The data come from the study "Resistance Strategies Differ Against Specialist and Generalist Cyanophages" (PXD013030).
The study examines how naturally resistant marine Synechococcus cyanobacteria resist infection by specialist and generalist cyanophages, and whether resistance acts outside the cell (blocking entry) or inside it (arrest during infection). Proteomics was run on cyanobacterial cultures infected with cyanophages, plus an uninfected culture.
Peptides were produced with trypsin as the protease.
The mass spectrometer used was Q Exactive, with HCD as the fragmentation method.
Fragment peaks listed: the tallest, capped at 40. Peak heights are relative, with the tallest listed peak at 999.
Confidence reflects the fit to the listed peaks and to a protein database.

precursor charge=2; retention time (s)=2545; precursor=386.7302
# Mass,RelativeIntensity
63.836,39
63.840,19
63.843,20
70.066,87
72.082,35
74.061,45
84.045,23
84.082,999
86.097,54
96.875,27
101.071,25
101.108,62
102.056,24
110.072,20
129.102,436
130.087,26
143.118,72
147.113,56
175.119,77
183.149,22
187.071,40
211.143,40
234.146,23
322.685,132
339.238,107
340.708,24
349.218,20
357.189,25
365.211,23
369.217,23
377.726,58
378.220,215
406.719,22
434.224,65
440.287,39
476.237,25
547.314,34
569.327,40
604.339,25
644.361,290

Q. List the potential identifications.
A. KPLKTEG
Probability correct: 95%

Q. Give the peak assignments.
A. 70.07 P immonium, 74.06 T immonium, 84.05 E-H2O immonium, 84.08 K-NH3 immonium, 86.10 L/I immonium, 101.11 a1, 102.06 E immonium, 187.07 y2-H2O, 322.69 y6++, 339.24 b3, 340.71 b6-NH3++, 349.22 b6++, 377.73 precursor-H2O++, 378.22 precursor-NH3++, 434.22 y4, 440.29 int. PLKT, 547.31 y5, 569.33 int. PLKTE, 644.36 y6

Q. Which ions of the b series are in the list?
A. b3 and b6.

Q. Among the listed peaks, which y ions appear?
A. y4, y5 and y6.

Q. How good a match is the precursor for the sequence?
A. Error -4.1 ppm vs. calculated m/z 386.7318.

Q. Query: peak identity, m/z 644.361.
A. What appears at m/z 644.361 is y6, namely the last 6 residues (PLKTEG), charge 1+.